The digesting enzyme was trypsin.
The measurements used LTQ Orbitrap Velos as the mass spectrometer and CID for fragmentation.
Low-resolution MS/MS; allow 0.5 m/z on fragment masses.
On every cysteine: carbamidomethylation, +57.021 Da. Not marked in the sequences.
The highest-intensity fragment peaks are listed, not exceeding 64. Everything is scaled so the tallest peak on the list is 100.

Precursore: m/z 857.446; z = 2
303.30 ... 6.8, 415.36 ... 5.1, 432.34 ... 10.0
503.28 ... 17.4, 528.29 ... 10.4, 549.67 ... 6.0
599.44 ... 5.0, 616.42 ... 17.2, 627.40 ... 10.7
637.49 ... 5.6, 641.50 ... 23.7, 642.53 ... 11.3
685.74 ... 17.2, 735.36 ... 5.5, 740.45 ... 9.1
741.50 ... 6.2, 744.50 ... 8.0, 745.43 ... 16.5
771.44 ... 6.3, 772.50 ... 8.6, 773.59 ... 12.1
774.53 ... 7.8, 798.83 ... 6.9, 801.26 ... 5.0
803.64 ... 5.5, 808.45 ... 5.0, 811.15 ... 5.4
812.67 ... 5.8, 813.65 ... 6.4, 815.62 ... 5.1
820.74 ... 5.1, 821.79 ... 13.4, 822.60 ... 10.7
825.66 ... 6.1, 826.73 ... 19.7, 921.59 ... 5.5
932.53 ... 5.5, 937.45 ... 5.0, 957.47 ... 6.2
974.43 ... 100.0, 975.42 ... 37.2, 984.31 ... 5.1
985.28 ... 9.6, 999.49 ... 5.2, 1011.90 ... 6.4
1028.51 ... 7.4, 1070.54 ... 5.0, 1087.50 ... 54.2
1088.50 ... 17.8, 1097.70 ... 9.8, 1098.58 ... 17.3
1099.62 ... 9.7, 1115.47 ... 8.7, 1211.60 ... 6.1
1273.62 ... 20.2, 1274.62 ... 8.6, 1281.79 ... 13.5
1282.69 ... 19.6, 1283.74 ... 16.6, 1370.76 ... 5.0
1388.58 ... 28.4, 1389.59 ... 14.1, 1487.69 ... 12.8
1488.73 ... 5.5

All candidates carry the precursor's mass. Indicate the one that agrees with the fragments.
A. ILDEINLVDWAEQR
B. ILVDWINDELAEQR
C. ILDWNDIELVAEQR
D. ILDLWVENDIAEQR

B, which is ILVDWINDELAEQR. In terms of matched b and y ions, the counts are 9 for A, 18 for B, 12 for C and 13 for D.

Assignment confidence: 99%
Ion assignments:
303.30  y2
415.36  y3-NH3
432.34  y3
503.28  y4
616.42  y5
627.40  b5
637.49  y10 2+
735.36  y12-H2O 2+
740.45  b6
744.50  y12 2+
745.43  y6
957.47  y8-NH3
974.43  y8
975.42  y8 13C
1087.50  y9
1088.50  y9 13C
1098.58  b9
1099.62  b9 13C
1211.60  b10
1273.62  y10
1274.62  y10 13C
1282.69  b11
1283.74  b11 13C
1370.76  y11-H2O
1388.58  y11
1389.59  y11 13C
1487.69  y12
1488.73  y12 13C